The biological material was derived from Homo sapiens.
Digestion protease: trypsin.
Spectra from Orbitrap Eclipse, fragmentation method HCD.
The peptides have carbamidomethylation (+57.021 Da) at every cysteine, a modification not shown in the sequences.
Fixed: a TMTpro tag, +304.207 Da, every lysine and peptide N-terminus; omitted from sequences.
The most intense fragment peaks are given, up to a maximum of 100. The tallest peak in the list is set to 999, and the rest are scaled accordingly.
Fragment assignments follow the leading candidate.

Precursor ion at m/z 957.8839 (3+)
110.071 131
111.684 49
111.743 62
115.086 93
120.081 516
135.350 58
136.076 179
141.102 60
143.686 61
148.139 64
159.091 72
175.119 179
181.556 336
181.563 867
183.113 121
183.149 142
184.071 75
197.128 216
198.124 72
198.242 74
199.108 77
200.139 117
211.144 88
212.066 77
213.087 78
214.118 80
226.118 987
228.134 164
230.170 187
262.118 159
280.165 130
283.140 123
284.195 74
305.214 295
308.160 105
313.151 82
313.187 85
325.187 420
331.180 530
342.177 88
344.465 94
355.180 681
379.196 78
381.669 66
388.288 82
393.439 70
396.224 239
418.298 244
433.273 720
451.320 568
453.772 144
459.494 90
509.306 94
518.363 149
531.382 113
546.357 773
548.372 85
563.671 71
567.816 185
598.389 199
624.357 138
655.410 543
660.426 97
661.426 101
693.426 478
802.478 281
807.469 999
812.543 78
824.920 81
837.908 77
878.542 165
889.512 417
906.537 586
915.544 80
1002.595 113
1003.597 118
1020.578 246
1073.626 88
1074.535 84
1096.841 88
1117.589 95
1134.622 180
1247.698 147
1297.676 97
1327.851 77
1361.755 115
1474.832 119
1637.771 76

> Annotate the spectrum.
807.469 (b4), 226.118 (internal PQ), 546.357 (b2), 433.273 (b1), 906.537 (b5), 451.320 (y1), 655.410 (y3), 120.081 (immonium F), 693.426 (b3), 325.187 (internal NLP), 889.512 (y5), 305.214 (whole tag), 802.478 (y4), 1020.578 (b6), 396.224 (internal PQVA), 598.389 (y2), 1134.622 (b7), 878.542 (a5), 228.134 (internal NL), 262.118 (internal FN), 518.363 (a2), 1247.698 (b8), 183.149 (internal LP-CO), 1474.832 (b10), 1003.597 (y6+i), 200.139 (internal NL-CO), 1361.755 (b9), 1002.595 (y6), 1117.589 (b7-NH3), 509.306 (internal PQVAL), 1073.626 (y7), 342.177 (internal NNL), 211.144 (internal LP), 214.118 (internal NV), 284.195 (internal VAL), 198.124 (internal PQ-CO)

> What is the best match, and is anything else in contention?
QIFNVNNLNLPQVALSFGFK (99%)

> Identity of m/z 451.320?
Assignment for m/z 451.320: y1, i.e. the last residue (K), charge 1+.

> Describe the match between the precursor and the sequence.
The deviation from the calculated m/z of 957.8841 is -0.2 ppm.

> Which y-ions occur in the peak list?
y1, y2, y3, y4, y5, y6 and y7.

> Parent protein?
ATP-dependent RNA helicase DDX18 (DDX18, Q9NVP1), residues 597 to 616.